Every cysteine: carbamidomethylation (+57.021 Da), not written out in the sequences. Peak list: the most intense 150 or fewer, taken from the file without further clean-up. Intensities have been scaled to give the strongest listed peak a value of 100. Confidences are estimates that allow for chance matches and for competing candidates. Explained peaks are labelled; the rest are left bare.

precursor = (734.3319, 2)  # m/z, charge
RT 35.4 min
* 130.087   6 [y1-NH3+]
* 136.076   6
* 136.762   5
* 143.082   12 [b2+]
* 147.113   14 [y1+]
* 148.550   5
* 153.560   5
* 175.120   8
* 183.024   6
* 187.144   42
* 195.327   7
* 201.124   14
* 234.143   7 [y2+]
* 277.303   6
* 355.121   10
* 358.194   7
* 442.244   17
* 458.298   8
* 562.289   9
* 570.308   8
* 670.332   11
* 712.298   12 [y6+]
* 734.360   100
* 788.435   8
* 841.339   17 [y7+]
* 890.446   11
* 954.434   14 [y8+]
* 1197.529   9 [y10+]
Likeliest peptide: AAQNELEAM(+15.99)MESK
Estimated confidence: low, 55%
Alternatives: AAQNELEAMM(+15.99)ESK (low, 45%)
The peaks do not settle the modification site.
Neutral mass: 1466.649 Da

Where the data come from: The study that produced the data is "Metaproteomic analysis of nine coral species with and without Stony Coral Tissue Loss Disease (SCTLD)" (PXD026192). Coral skeleton with tissue was lysed in 5% SDS by brushing and tip sonication, then reduced (DTT), alkylated (CAA) and trypsin-digested on micro S-traps; label-free bottom-up LC-MS/MS on an Orbitrap Fusion Lumos. The sample: organism: Diploria labyrinthiformis; material: coral nubbin (tissue with skeleton). Enzyme used for proteolysis: trypsin. The mass spectrometer was Orbitrap Fusion Lumos.